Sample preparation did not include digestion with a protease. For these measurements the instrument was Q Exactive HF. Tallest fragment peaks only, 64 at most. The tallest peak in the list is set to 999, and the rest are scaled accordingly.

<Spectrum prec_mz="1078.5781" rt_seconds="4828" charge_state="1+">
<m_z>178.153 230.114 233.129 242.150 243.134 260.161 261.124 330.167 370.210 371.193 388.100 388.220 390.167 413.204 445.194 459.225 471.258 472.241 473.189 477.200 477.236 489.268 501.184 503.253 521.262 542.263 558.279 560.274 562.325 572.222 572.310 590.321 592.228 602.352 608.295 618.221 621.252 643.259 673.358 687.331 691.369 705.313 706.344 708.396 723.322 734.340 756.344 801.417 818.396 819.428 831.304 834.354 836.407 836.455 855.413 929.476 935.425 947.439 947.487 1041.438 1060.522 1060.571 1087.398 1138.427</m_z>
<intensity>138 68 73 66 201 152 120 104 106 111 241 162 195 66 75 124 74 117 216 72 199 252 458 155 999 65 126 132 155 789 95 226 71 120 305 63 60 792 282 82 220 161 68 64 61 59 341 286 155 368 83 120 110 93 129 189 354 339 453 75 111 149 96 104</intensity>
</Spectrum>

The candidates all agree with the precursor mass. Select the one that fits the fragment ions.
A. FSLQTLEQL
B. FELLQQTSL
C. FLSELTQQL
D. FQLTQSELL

Candidate C. Matching b and y ions: 3 for A, 1 for B, 9 for C and 1 for D.

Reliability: confident
Assignments:
ion	m/z
y2-H2O	242.150
y2	260.161
internal-LSE	330.167
y3-H2O	370.210
y3	388.220
b4-H2O	459.225
y4-H2O	471.258
y4-NH3	472.241
b4	477.236
y4	489.268
a5	562.325
b5-H2O	572.310
b5	590.321
y5	602.352
b6-H2O	673.358
b6	691.369
b7-H2O	801.417
b7	819.428
b8-H2O	929.476
b8	947.487
precursor-H2O	1060.571
Apparently also in the isolation window: IEIDSPYEI (1+, m/z 1078.53): b2 243.134, y4 521.262, b5 558.279, y5 608.295, y6 723.322, b7 818.396, y7 836.407, b8 947.439